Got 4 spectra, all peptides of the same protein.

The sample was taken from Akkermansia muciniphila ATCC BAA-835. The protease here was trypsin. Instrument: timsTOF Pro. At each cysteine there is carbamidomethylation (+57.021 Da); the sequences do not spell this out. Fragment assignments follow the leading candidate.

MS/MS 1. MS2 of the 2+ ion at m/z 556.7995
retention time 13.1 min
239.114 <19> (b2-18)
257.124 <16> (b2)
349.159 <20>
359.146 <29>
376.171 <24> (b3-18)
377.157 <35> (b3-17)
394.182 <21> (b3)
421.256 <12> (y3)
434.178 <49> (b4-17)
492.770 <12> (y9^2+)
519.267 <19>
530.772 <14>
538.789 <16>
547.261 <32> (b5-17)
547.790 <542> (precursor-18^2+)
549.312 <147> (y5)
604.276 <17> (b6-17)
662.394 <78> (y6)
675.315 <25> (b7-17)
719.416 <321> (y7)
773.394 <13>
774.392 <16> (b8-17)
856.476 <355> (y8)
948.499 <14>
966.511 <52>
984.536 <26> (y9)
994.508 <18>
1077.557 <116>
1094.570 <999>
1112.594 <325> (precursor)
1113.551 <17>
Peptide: QQHGLGAVFR
Match confidence: 99%

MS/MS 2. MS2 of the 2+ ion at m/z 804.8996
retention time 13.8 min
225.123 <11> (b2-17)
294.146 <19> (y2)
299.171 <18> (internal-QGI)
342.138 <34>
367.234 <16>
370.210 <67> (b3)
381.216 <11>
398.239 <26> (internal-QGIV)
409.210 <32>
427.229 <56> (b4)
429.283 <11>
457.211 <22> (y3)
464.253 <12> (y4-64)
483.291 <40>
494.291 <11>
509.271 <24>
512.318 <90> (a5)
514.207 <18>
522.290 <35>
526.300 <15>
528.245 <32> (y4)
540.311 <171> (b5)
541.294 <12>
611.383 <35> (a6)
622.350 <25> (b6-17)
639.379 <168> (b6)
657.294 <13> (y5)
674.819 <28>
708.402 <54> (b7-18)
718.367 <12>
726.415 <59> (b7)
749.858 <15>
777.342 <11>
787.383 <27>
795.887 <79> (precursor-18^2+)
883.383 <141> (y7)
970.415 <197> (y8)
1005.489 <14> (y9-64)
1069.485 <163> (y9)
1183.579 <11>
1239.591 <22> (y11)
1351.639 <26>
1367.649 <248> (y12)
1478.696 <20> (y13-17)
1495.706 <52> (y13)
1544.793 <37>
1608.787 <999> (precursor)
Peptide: LQQGIVSPEEAYM(ox)K
Match confidence: 99%

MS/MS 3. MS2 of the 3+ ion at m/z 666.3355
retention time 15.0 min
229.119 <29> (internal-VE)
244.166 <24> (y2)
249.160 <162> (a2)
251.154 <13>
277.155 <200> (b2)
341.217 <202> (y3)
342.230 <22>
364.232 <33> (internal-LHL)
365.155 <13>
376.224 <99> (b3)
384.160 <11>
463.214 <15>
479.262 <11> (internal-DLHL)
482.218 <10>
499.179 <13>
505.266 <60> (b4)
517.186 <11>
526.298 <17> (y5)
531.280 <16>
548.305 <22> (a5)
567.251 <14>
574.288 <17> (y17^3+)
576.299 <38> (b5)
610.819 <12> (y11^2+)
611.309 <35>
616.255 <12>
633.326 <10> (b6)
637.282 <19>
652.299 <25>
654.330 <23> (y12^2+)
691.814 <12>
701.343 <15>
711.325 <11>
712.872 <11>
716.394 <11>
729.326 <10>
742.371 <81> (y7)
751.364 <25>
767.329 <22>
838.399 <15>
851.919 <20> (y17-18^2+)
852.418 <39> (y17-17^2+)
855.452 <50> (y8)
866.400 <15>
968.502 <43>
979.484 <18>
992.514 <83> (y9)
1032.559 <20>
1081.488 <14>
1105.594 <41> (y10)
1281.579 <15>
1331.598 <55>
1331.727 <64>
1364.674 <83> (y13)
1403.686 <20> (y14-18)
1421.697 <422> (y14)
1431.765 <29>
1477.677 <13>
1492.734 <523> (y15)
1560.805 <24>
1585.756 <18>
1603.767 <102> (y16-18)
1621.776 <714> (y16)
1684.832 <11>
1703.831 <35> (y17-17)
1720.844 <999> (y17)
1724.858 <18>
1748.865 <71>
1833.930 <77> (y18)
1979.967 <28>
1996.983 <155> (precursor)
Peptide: YLVEAGGSDLHLSEGQPPK
Match confidence: 99%
Probable co-eluting peptide: SCGMEGTQLPSTTAFRPR, 3+, precursor 665.98. Ions: y9 1032.559, y13 1431.765, y14 1560.805, y16 1748.865

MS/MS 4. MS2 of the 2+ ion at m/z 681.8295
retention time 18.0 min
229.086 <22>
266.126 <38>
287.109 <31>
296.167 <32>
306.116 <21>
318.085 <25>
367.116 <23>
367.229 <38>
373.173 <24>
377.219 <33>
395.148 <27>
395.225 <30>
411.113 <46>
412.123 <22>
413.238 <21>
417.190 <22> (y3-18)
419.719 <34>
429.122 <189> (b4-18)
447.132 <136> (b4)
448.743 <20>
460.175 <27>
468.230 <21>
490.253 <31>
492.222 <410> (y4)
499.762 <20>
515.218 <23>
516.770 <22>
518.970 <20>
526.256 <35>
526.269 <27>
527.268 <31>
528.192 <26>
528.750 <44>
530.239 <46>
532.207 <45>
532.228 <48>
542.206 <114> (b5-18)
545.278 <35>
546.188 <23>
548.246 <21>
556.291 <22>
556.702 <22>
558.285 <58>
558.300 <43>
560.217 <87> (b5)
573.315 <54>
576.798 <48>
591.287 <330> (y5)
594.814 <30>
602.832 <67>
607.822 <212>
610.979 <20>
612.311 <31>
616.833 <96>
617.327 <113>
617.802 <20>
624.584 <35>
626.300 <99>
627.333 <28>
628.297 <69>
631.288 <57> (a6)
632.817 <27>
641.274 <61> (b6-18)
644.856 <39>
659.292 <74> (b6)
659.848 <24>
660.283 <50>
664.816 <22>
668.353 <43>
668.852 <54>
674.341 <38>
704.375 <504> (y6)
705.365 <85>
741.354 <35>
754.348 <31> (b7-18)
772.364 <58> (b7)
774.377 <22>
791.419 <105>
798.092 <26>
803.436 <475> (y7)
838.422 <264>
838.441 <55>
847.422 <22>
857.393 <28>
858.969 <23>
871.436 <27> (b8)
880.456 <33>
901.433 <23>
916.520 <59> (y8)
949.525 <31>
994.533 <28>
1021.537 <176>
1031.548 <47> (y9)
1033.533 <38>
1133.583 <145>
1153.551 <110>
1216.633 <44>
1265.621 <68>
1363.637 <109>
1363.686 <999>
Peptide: EDSDIVLVGEMR
Match confidence: 99%

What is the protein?
Twitching motility protein (Amuc_0166, B2ULW6).

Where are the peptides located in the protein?
YLVEAGGSDLHLSEGQPPK (10-28), QQHGLGAVFR (89-98), EDSDIVLVGEMR (196-207), LQQGIVSPEEAYMK (326-339).

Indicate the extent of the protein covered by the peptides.
Sequence coverage is 15% (55 of 364 residues).